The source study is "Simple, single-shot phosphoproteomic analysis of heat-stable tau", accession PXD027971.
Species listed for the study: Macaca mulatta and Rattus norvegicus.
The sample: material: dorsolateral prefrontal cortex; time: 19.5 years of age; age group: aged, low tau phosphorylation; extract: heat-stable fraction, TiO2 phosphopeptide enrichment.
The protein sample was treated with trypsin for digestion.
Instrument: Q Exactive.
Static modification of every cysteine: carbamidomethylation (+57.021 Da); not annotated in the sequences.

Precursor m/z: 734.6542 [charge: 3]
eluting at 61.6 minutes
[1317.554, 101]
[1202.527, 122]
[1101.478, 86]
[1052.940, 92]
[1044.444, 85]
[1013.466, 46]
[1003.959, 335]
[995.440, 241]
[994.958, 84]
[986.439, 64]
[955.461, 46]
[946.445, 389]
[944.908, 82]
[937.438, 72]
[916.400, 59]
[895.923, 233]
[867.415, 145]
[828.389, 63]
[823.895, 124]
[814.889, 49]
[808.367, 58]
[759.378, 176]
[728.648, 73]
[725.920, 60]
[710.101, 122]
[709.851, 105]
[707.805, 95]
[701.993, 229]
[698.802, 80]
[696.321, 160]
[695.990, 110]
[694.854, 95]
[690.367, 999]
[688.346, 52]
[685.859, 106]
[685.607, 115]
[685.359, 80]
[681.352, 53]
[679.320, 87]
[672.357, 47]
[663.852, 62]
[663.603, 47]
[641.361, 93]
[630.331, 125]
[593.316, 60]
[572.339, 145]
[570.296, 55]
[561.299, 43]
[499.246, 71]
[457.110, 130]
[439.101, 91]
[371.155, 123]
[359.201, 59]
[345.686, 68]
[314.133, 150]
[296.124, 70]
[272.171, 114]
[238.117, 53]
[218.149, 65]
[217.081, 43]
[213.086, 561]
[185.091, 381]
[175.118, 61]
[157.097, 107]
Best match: PDTGSEEEGSSRLS[Phospho]PPHSPR
Probability correct: 0.45
Runners-up: PDTGSEEEGS[Phospho]SRLSPPHSPR 0.25; PDTGSEEEGSS[Phospho]RLSPPHSPR 0.25
Same sequence; the site is what is uncertain.
Identified fragments under the best match:
175.12,y1
185.09,a2
213.09,b2
217.08,internal-DT
272.17,y2
296.12,b3-H2O
314.13,b3
345.69,y6 2+
359.20,y3
371.16,b4
593.32,y5
630.33,y12-H3PO4 2+
672.36,y6-H2O
679.32,y12 2+
690.37,y6
694.85,y13-H3PO4 2+
701.99,precursor-H3PO4 3+
707.81,b14-H3PO4 2+
728.65,precursor-H2O 3+
808.37,y14 2+
823.90,y15-H3PO4 2+
867.42,y16-H3PO4 2+
895.92,y17-H3PO4 2+
916.40,y16 2+
944.91,y17 2+
946.45,y18-H3PO4 2+
995.44,y18 2+
1003.96,y19-H3PO4 2+
1052.94,y19 2+
1101.48,precursor 2+